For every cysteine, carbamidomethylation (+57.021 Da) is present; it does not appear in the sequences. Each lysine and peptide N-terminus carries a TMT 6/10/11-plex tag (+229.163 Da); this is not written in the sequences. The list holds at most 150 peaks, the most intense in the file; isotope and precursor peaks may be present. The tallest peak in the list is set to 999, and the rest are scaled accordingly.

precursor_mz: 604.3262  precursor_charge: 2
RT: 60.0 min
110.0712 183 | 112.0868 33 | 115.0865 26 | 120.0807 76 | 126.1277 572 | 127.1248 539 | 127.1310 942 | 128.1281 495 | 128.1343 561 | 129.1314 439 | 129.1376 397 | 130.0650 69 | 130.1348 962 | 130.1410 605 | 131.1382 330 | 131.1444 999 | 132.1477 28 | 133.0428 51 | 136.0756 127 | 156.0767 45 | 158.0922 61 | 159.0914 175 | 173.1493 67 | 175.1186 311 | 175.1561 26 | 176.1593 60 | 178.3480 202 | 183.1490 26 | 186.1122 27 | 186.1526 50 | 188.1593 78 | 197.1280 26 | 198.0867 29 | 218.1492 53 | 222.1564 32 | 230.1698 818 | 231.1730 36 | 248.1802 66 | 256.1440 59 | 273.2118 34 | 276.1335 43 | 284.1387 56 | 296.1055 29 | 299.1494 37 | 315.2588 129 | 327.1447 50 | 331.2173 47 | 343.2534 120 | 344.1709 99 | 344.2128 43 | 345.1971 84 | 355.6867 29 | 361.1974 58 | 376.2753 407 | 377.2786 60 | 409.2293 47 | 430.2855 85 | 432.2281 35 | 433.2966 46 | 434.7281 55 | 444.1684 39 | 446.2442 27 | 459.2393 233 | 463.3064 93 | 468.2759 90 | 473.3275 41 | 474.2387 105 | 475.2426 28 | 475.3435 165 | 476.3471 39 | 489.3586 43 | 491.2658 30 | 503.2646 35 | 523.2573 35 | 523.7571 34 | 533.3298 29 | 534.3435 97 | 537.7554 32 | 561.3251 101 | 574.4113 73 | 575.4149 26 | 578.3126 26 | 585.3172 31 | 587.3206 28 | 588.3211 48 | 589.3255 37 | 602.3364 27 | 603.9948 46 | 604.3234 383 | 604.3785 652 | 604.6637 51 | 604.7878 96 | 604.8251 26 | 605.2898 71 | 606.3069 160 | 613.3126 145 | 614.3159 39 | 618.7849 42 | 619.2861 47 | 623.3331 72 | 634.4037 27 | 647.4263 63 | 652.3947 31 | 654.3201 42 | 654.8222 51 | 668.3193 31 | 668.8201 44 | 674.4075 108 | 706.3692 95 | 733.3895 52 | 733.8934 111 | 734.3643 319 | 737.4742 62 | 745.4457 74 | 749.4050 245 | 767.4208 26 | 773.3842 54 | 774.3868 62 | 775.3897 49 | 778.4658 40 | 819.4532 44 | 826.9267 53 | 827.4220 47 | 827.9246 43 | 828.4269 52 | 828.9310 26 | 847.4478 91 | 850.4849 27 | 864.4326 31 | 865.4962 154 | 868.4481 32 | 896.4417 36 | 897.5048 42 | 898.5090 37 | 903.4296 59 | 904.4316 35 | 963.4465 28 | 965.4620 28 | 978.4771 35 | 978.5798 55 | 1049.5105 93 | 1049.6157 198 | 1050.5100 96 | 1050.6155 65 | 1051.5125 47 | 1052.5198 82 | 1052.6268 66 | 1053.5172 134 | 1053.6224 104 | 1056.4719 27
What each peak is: immonium R-NH3 112.0868 | immonium F 120.0807 | reporter 126.1277 | reporter 127.1248 | reporter 127.1310 | reporter 128.1281 | reporter 128.1343 | reporter 129.1314 | reporter 129.1376 | reporter 130.1348 | reporter 130.1410 | reporter 131.1382 | reporter 131.1444 | reporter isotope 132.1477 | y1-NH3 158.0922 | immonium W 159.0914 | y1 175.1186 | cleaved tag 230.1698 | cleaved tag isotope 231.1730 | y2-NH3 344.1709 | b1 344.2128 | y2 361.1974 | b2 459.2393 | a3 578.3126 | y4-NH3 585.3172 | y4 602.3364 | precursor++ 604.3234 | b3 606.3069 | a4 706.3692 | b4 734.3643 | y5 749.4050 | a5 819.4532 | b5 847.4478 | y6 864.4326
What it could be:
  NDFQIWR - 0.99
Modifications: only the fixed ones; Monoisotopic mass: 1206.6348 Da; Intensity explained: 57%; Backbone bonds with an ion: 6 of 6; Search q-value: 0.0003; From protein: Ubiquitin-associated domain-containing protein 2 (UBAC2, Q8NBM4); Position in protein: 50-56; Taxon: Homo sapiens; Residues the ladder does not order: none

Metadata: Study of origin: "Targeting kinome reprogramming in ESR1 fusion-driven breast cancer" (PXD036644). Species in the dataset: Homo sapiens and Mus musculus. Experimental condition: material: patient-derived xenograft tumor; clinical group: ER-positive breast cancer; fraction: 05. The sample was digested using trypsin. The instrument was LTQ Orbitrap, and the fragmentation method was HCD.